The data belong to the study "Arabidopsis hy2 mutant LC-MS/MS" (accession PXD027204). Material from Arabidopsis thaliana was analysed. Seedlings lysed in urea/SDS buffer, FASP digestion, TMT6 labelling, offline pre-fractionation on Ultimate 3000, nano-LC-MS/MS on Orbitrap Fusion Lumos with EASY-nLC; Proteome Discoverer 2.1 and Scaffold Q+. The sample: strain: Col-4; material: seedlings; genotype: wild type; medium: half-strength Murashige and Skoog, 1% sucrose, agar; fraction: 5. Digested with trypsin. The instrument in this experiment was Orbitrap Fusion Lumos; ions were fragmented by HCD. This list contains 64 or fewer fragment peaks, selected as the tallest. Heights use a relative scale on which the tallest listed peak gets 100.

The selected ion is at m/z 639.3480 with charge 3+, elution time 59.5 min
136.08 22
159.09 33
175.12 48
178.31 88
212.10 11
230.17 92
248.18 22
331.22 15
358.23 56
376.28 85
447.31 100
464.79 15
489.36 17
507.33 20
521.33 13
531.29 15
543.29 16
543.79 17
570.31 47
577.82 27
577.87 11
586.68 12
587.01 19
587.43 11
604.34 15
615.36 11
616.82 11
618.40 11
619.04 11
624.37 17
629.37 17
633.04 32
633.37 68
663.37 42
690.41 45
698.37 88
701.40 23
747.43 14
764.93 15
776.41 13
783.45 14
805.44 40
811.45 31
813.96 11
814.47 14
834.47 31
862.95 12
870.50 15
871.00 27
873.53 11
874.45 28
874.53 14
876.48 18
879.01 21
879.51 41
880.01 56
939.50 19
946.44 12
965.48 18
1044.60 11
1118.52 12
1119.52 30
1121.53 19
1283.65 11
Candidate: (+229.16)-QPDQLQTADGWAK(+229.16), probability 99%
Mods: a TMT 6/10/11-plex tag on the N-terminus and a TMT 6/10/11-plex tag on K13; Monoisotopic mass: 1915.0205 Da; Precursor mass error: +0.9 ppm; Matched intensity: 39%; Bonds covered: 11 of 12; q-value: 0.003; Neutral mass: 1915.022 Da; Residues whose order the peaks leave open: P2-D3
Explained peaks: 447.31 y2, 230.17 tag ion, 698.37 b4, 376.28 y1, 358.23 b1, 570.31 b3, 690.41 y4, 805.44 y5, 159.09 immonium W, 811.45 b5, 939.50 b6, 876.48 y6, 783.45 a5, 1283.65 b10
Looks chimeric with: (+229.16)-SVDASQGPISTTASVIR, 3+, precursor 640.02. Ions: 175.12 y1, 531.29 b3, 747.43 y7, 834.47 y8, 874.45 b7, 1044.60 y10